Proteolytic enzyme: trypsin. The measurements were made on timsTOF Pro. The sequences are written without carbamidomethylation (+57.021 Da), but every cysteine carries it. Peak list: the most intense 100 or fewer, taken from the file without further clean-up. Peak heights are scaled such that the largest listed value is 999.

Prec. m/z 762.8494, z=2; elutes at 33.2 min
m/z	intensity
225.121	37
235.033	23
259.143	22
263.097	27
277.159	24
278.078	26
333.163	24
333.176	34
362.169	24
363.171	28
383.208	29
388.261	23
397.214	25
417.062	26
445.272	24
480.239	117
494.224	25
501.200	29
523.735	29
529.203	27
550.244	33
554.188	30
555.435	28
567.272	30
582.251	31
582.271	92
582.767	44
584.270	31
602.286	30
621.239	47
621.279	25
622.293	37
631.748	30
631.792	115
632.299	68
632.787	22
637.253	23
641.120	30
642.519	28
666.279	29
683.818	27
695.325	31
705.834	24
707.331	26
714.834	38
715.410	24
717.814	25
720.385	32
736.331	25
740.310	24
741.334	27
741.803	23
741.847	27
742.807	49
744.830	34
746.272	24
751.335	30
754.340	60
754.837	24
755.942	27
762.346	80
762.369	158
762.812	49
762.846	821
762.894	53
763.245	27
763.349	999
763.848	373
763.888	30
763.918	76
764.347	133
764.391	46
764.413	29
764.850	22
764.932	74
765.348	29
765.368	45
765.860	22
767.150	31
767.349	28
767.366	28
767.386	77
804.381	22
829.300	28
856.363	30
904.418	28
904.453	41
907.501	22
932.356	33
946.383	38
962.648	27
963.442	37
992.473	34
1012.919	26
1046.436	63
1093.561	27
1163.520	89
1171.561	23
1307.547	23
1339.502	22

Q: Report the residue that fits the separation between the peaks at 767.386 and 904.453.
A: Peak-to-peak difference 137.067; matches histidine (H), residue mass 137.059.

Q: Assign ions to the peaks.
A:
333.18: y3 +DAK
480.24: y4 +F
767.39: y7 +SSI
904.45: y8 +H
1163.52: y11 +GDS
582.27: y11++
631.79: y12++ +V
263.10: b2 +DF
362.17: b3 +V
621.24: b6 +GDS
932.36: b9 +HSS
1307.55: b12 +IFD
740.31: b7-H2O
754.34: prec-NH3++
762.85: prec++
582.77: y11++ isotope
632.30: y12++ isotope
754.84: prec-NH3++ isotope
763.35: prec++ isotope
763.85: prec++ 2nd isotope
764.35: prec++ 3rd isotope

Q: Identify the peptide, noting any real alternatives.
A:
  DFVGDSHSSIFDAK [confident]

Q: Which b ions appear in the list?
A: b2, b3, b6, b9 and b12.

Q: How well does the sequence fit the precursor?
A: Taking 762.8519 as the calculated m/z, the error equals -3.3 ppm.

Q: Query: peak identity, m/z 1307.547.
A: m/z 1307.547: b12, the first 12 residues (DFVGDSHSSIFD), charge 1+.